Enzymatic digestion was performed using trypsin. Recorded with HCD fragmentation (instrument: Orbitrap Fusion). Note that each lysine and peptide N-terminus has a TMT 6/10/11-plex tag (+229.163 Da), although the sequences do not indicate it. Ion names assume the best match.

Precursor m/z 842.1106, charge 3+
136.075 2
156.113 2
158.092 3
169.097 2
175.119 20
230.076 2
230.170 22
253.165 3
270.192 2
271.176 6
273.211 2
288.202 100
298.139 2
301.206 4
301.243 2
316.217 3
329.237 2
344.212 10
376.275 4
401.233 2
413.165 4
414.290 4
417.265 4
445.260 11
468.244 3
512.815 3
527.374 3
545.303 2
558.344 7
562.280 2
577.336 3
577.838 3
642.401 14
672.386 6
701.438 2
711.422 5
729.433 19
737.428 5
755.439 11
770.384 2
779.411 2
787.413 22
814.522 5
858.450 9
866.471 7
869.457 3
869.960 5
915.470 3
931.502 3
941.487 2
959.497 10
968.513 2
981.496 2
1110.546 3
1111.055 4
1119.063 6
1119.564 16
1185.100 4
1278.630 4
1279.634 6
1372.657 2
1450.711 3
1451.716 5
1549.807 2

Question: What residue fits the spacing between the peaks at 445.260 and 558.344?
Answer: Measured gap 113.084 versus residue mass 113.084: a match to leucine or isoleucine (L/I).

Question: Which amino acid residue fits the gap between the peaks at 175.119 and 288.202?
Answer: The observed gap, 113.083, agrees with the residue mass of leucine or isoleucine (L/I), 113.084.

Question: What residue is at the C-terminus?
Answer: The residue is arginine (R).

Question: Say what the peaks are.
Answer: [(175.119, "y1 +R"), (288.202, "y2 +L"), (545.303, "y5 +AAD"), (755.439, "y7 +PL"), (512.815, "y9++ +LR"), (577.336, "y10++ +E"), (869.457, "y16++"), (344.212, "b1 +N"), (445.260, "b2 +T"), (558.344, "b3 +L"), (672.386, "b4 +N"), (787.413, "b5 +D"), (858.450, "b6 +A"), (959.497, "b7 +T"), (1119.063, "b19++"), (158.092, "y1-NH3"), (270.192, "y2-H2O"), (271.176, "y2-NH3"), (737.428, "y7-H2O"), (770.384, "b5-NH3"), (941.487, "b7-H2O"), (316.217, "a1"), (417.265, "a2"), (931.502, "a7"), (169.097, "internal PA"), (230.076, "internal ND"), (298.139, "internal PAE"), (413.165, "internal PAED"), (468.244, "internal PLAAD"), (230.170, "intact tag"), (577.838, "y10++ isotope"), (869.960, "y16++ isotope")]

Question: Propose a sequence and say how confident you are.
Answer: NTLNDATPAEDELRPLAADLR
ID confidence: secure

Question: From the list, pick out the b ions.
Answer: b1, b2, b3, b4, b5, b6, b7 and b19.

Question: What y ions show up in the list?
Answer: y1, y2, y5, y7, y9, y10 and y16.

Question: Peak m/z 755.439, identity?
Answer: The peak at m/z 755.439 is the ion y7, which here means the last 7 residues (PLAADLR), charge 1+.